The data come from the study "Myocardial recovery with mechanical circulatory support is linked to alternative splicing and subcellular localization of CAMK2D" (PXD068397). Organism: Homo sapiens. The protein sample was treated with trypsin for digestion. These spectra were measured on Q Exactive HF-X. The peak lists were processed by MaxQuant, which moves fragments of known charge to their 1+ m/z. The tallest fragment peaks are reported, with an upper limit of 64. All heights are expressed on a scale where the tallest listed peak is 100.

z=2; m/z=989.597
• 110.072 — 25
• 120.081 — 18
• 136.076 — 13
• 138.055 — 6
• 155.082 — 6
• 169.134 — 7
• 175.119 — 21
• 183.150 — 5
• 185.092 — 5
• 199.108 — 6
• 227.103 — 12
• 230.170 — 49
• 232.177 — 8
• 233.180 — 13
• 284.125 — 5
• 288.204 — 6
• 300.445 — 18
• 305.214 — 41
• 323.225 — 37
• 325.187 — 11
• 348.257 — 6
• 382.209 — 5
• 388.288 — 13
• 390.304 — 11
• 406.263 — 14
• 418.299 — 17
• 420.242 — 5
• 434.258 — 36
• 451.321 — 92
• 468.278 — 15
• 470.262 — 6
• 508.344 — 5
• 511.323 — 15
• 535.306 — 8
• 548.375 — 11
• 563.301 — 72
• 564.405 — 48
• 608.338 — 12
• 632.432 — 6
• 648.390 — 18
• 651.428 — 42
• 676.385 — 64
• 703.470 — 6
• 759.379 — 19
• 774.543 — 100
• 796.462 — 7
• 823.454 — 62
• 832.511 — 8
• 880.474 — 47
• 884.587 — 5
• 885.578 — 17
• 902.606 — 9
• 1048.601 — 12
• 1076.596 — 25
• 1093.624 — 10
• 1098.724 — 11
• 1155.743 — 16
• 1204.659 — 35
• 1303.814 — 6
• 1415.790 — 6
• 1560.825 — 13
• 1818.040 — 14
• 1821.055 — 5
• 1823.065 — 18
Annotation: 451.321: y1 +K(tmtpro), 564.405: y2 +L, 774.543: y4 +PI, 902.606: y5 +Q, 1098.724: y7 +PV, 1155.743: y8 +G, 434.258: b1 +(tmtpro)-E, 563.301: b2 +E, 676.385: b3 +I, 823.454: b4 +F, 880.474: b5 +G, 1076.596: b7 +PV, 1204.659: b8 +Q, 885.578: y5-17, 406.263: a1, 535.306: a2, 648.390: a3, 1048.601: a7, 155.082: int. GP, 325.187: int. PVQ, 382.209: int. GPVQ, 120.081: Imm-F, 305.214: cleaved tag
Plausible peptides:
  (tmtpro)-EEIFGPVQPILK(tmtpro) (0.99)
PTMs: a TMTpro tag on the N-terminus and a TMTpro tag on K12 | Calculated monoisotopic mass: 1977.1796 Da | Bond coverage: 9 of 11 | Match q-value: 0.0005 | From protein: Retinaldehyde dehydrogenase 3 (ALDH1A3, P47895) | Location: 410-421 | Organism: Homo sapiens | Neutral mass: 1977.179 Da